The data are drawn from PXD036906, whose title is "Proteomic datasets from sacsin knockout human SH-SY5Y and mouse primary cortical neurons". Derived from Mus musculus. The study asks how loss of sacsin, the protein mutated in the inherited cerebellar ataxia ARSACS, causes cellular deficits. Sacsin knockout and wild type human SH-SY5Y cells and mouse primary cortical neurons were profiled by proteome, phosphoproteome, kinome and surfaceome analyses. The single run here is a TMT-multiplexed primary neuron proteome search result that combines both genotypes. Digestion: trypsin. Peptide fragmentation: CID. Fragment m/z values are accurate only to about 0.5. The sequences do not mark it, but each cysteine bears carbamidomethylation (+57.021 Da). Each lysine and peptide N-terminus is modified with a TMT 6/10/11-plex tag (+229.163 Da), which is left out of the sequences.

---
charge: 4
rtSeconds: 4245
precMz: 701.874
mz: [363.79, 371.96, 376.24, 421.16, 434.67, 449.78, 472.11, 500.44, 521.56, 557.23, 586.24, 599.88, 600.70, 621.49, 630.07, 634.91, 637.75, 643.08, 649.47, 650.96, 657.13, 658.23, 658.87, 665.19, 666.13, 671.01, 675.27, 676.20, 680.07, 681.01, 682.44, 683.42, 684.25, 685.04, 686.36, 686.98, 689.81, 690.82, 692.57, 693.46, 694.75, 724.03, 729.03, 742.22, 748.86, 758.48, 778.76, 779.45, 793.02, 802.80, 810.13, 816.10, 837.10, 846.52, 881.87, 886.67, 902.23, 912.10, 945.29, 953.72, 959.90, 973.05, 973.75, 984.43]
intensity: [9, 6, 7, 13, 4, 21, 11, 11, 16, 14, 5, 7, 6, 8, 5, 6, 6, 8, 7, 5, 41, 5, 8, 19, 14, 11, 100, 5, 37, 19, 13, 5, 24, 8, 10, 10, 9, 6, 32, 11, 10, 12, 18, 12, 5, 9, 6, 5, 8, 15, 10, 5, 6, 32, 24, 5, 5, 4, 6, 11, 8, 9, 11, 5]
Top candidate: DQIGVSGGVASFVCQATGDPKPR - near certain
Modified residues: only the fixed ones
Formula: C115[13C]8H200N32[15N]2O38S
Bond coverage: 11 of 22
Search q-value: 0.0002
From protein: Receptor-type tyrosine-protein phosphatase S (Ptprs, B0V2N1)
Location: 41-63
Precursor neutral mass: 2803.467 Da
Interpreted peaks: {"y10 2+": 680.07, "y13 2+": 846.52, "y14 2+": 881.87, "y6 2+": 449.78, "y12 2+": 802.80, "b13 2+": 724.03, "y7 2+": 500.44, "y4 2+": 363.79, "y16 2+": 959.90, "y15 3+": 621.49, "y9 2+": 599.88, "b3": 586.24, "b7": 886.67}